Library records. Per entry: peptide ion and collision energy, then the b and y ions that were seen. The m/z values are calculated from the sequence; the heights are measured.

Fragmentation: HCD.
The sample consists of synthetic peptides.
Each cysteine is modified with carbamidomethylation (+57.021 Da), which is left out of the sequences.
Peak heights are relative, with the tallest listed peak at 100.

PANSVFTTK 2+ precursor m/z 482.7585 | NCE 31
147.113 60 y1
169.097 100 b2
248.160 14 y2
283.140 26 b3
298.176 1 y5^2
349.208 25 y3
370.172 15 b4
469.241 2 b5
496.277 17 y4
595.345 8 y5
616.309 5 b6
682.377 30 y6
796.420 56 y7
867.457 71 y8

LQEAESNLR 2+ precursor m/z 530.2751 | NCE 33
175.119 7 y1
242.150 26 b2
288.203 2 y2
345.182 1 y6^2
371.193 5 b3
402.246 3 y3
409.704 1 y7^2
442.230 2 b4
473.733 1 y8^2
489.278 19 y4
571.272 1 b5
618.321 16 y5
689.358 38 y6
818.400 100 y7
946.459 7 y8

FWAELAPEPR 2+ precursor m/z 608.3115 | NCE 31
175.119 8 y1
272.172 40 y2
285.156 1 y5^2
334.155 37 b2
401.214 2 y3
405.192 13 b3
498.267 39 y4
534.235 5 b4
569.304 49 y5
647.319 3 b5
682.388 30 y6
718.356 4 b6
811.431 42 y7
815.409 1 b7
882.468 100 y8
1068.547 1 y9

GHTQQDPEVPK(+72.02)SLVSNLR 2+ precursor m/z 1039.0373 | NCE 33
175.119 6 y1
195.088 35 b2
288.203 2 y2
296.135 19 b3
402.246 1 y3
424.194 7 b4
489.278 7 y4
552.253 8 b5
588.346 4 y5
667.279 29 b6
701.430 4 y6
705.901 1 y12^2
788.462 6 y7
893.375 4 b8
988.579 2 y8
992.443 11 b9
1010.527 2 y17^2
1085.631 71 y9
1184.700 13 y10
1313.742 4 y11
1410.795 100 y12
1525.822 15 y13
1653.881 8 y14
1781.939 5 y15
1882.987 5 y16